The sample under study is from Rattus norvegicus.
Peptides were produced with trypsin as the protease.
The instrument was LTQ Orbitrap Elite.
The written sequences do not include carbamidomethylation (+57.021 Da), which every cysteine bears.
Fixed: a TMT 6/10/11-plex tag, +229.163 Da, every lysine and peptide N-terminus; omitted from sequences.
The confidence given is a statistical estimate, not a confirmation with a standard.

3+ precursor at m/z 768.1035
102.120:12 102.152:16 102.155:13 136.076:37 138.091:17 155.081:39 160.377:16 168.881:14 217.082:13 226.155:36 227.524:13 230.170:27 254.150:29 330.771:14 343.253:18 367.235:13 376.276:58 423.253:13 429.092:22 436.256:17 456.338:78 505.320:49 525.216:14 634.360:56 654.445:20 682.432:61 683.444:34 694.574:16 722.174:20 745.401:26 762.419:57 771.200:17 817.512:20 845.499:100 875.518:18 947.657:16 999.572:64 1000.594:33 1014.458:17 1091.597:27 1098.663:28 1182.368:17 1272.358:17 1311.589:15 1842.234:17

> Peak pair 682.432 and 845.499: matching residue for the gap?
The spacing of 163.067 matches tyrosine (Y), whose residue mass is 163.063.

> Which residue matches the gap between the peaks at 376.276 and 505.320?
Gap: 129.044 | Match: glutamate (E) | Residue mass: 129.043

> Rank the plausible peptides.
LLPEYPGVLSEIQEEK
Assignment confidence: confident
Competing matches: none found

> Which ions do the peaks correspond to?
845.499 is b5; 456.338 is b2; 999.572 is b7; 682.432 is b4; 376.276 is y1; 762.419 is y4; 634.360 is y3; 505.320 is y2; 155.081 is PG internal; 136.076 is Imm-Y; 254.150 is PGV internal; 230.170 is cleaved tag; 745.401 is y4-NH3; 343.253 is b1; 367.235 is PGVL internal; 217.082 is SE internal

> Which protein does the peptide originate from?
Dihydrofolate reductase (Dhfr, Q920D2), residues 159 to 174.

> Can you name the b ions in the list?
b1, b2, b4, b5 and b7.

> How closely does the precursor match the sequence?
The error is +0.6 ppm relative to the theoretical m/z of 768.1031.

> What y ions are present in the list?
y1, y2, y3 and y4.